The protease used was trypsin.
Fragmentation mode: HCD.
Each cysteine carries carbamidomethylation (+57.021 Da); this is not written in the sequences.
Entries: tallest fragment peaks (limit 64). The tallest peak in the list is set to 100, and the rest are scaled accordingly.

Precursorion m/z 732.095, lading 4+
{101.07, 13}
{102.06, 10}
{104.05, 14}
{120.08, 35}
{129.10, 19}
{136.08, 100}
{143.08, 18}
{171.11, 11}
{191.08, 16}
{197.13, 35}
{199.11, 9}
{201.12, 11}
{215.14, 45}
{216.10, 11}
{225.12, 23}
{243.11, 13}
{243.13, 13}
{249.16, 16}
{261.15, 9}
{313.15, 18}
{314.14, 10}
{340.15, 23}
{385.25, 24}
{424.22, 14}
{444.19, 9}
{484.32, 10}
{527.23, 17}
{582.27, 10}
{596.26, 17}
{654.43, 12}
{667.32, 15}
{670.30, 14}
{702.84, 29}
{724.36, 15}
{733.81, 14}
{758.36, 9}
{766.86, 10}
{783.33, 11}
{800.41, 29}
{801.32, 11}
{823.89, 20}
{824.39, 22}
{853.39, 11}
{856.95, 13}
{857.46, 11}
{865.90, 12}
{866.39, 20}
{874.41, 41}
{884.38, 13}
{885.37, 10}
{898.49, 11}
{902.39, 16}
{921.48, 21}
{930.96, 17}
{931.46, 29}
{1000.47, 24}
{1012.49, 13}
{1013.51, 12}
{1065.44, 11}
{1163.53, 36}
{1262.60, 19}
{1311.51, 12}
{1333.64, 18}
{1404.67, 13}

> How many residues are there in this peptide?
Peptide length = 25 residues.

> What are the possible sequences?
ELDPTNMTYITNQAAVYFEKGDYNK
Confidence in the match: 99%

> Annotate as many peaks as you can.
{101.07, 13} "Q immonium"
{102.06, 10} "a1"
{104.05, 14} "M immonium"
{120.08, 35} "F immonium"
{129.10, 19} "y1-H2O"
{136.08, 100} "Y immonium"
{143.08, 18} "int. AA"
{171.11, 11} "int. AV"
{191.08, 16} "unknown"
{197.13, 35} "unknown"
{199.11, 9} "int. PT"
{201.12, 11} "unknown"
{215.14, 45} "a2"
{216.10, 11} "int. TN"
{225.12, 23} "b2-H2O"
{243.11, 13} "int. NQ"
{243.13, 13} "b2"
{249.16, 16} "unknown"
{261.15, 9} "y2"
{313.15, 18} "int. PTN"
{314.14, 10} "int. NQA"
{340.15, 23} "b3-H2O"
{385.25, 24} "unknown"
{424.22, 14} "y3"
{444.19, 9} "int. PTNM"
{484.32, 10} "unknown"
{527.23, 17} "unknown"
{582.27, 10} "y9++"
{596.26, 17} "y5"
{654.43, 12} "unknown"
{667.32, 15} "y11++"
{670.30, 14} "b6"
{702.84, 29} "y12++"
{724.36, 15} "y6"
{733.81, 14} "unknown"
{758.36, 9} "y13-NH3++"
{766.86, 10} "unknown"
{783.33, 11} "b7-H2O"
{800.41, 29} "unknown"
{801.32, 11} "unknown"
{823.89, 20} "y14++"
{824.39, 22} "y21+++"
{853.39, 11} "y7"
{856.95, 13} "unknown"
{857.46, 11} "unknown"
{865.90, 12} "y15-NH3++"
{866.39, 20} "unknown"
{874.41, 41} "y15++"
{884.38, 13} "b8-H2O"
{885.37, 10} "b8-NH3"
{898.49, 11} "unknown"
{902.39, 16} "b8"
{921.48, 21} "unknown"
{930.96, 17} "y16++"
{931.46, 29} "y16++ M+1"
{1000.47, 24} "y8"
{1012.49, 13} "y17++"
{1013.51, 12} "unknown"
{1065.44, 11} "b9"
{1163.53, 36} "y9"
{1262.60, 19} "y10"
{1311.51, 12} "unknown"
{1333.64, 18} "y11"
{1404.67, 13} "y12"

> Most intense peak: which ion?
The peak at m/z 136.08 is Y immonium: the immonium ion of tyrosine.

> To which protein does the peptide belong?
Stress-induced-phosphoprotein 1 (STIP1, P31948), residues 253 to 277.

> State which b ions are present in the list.
b2, b6, b8 and b9.